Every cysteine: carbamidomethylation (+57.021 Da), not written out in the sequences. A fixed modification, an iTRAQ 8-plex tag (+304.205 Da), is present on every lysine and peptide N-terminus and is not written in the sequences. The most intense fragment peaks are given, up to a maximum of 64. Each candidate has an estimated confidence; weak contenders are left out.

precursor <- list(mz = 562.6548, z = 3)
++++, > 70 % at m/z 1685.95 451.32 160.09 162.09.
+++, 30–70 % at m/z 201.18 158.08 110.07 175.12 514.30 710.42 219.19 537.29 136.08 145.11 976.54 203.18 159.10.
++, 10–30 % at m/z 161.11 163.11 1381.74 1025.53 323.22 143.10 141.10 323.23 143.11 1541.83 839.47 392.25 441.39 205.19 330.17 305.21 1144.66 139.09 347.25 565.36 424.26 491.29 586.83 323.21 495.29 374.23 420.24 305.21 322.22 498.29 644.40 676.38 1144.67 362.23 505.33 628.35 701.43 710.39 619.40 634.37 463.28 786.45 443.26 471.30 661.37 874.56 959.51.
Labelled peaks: p at 1685.95, y1 at 175.12, y4 at 514.30, y6 at 710.42, b6 at 976.54, y9 at 1025.53, y7 at 839.47, b1 at 392.25, b5++ at 424.26, b8++ at 586.83, y7++ at 420.24, cleaved tag at 305.21, b3-NH3 at 644.40, b2 at 505.33, b4-NH3 at 701.43, b6-NH3 at 959.51
Top hit: SLRGEEPVPLER (near certain, 99%)
Chemical formula: C66[13C]7H124N21[15N]O23
Monoisotopic mass: 1684.9415 Da
Intensity explained: 27%
Bond coverage: 7 of 11
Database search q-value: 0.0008
From protein: Leucine rich adaptor protein 1 like (LURAP1L, A0ABI7XE46)
Organism: Felis catus

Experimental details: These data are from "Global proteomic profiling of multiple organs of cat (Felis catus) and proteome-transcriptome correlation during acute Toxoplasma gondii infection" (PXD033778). The sample was prepared from Felis catus. Cats were orally infected with Toxoplasma gondii PRU cysts or given PBS, and six organs were harvested on day 7 post-infection. iTRAQ 8-plex proteomics compared infected and control cats in each organ. Conditions of this sample: time: 7 days post-infection. Proteins were cut into peptides with trypsin. What were the spectra measured on? TripleTOF 5600.